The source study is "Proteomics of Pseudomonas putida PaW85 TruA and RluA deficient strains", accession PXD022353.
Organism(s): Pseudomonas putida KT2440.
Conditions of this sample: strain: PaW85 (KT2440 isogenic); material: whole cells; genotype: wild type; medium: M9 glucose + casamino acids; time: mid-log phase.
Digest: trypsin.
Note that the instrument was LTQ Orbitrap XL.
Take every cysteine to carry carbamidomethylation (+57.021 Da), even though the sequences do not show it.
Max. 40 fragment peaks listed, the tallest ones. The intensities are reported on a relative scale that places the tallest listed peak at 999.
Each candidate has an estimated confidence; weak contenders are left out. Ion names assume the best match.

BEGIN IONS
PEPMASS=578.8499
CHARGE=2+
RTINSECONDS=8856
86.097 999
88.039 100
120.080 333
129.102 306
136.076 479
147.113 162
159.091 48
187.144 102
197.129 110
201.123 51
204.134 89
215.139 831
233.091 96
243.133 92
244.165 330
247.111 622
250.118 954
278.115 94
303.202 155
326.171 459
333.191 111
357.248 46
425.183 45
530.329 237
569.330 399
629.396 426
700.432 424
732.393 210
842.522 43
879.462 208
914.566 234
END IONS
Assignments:
147.113	y1
204.134	y2
303.202	y3
530.329	y6
629.396	y7
700.432	y8
914.566	y10
243.133	b2
129.102	y1-H2O
326.171	b3-H2O
215.139	a2
86.097	immonium L/I
Best hit: EITLAVAGVVGK - secure, 99%
Mods: none
Elemental formula: C52H93N13O16
Monoisotopic mass: 1155.6863 Da
Precursor mass error: -0.9 ppm
Protein match: NADH-dependent flavin oxidoreductase, Oye family (PP_2486, Q88K07)
Location: 218-229
Species: Pseudomonas putida
Neutral mass: 1155.685 Da
Order not fixed by the main ion series: E1-I2, T3-L4, A7-V9
Probable co-eluting peptide: NYFYPDLPK, 2+, precursor 578.79. Ions: y2 244.165, b2 278.115, y3 357.248, b3 425.183, y5 569.330, y6 732.393, y7 879.462